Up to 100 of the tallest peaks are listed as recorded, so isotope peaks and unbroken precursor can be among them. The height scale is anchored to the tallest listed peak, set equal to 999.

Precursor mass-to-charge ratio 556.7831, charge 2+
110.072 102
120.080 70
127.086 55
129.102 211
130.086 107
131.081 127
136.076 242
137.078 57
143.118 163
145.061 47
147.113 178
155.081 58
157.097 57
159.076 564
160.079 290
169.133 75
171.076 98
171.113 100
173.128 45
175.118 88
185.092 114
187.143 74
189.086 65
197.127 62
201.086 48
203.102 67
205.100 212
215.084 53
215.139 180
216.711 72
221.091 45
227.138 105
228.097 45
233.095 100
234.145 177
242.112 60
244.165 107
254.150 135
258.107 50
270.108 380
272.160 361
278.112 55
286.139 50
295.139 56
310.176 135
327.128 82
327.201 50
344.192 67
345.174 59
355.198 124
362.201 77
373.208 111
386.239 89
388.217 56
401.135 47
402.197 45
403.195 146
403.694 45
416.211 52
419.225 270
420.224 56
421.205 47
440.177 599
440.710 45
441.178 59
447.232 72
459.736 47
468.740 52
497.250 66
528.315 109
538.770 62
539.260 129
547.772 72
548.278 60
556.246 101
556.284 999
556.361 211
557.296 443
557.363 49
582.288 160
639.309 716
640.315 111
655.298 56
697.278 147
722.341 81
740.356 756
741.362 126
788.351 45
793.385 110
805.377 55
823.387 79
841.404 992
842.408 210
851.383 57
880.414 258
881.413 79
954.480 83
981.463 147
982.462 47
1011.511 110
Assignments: 147.113 y1, 234.145 y2, 362.201 y3, 419.225 y4, 582.288 y5, 639.309 y6, 740.356 y7, 841.404 y8, 421.205 y8^2, 954.480 y9, 1011.511 y10, 159.076 b2, 272.160 b3, 373.208 b4, 129.102 y1-H2O, 130.086 y1-NH3, 344.192 y3-H2O, 345.174 y3-NH3, 402.197 y4-NH3, 722.341 y7-H2O, 823.387 y8-H2O, 468.740 y9-H2O^2, 497.250 y10-H2O^2, 254.150 b3-H2O, 355.198 b4-H2O, 131.081 a2, 244.165 a3, 547.772 p-H2O^2, 143.118 GL-CO internal, 171.113 GL internal, 185.092 TT-H2O internal, 187.143 LT-CO internal, 197.127 LT-H2O internal, 203.102 TT internal, 215.139 LT internal, 221.091 GY internal, 278.112 GYG internal, 136.076 Y immonium, 137.078 Y immonium 13C, 420.224 y4 13C, 548.278 p-H2O^2 13C, 640.315 y6 13C, 741.362 y7 13C, 842.408 y8 13C
Assignment: TGLTTGYGQSK, 99%
Mods: none
Chemical formula: C47H77N13O18
Calculated mass: 1111.5510 Da
Precursor error: +0.6 ppm
Intensity explained: 53%
Backbone bonds with an ion: 10 of 10
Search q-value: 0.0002
Protein match: Alpha-aminoadipate reductase (A0A0F7SEP1)
Protein positions: 1199-1209
Protein's organism: Phaffia rhodozyma
Observed mass: 1111.552 Da
Order not fixed by the main ion series: none

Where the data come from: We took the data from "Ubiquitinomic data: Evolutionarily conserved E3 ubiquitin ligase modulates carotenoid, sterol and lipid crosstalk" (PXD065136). Species of origin: Phaffia rhodozyma. Experimental condition: strain: CBS 6938; material: cells; time: 12 h culture; extract: K-ε-GG ubiquitin remnant peptide enrichment. For digestion, trypsin was used. The instrument was Q Exactive HF-X, and the fragmentation method was HCD.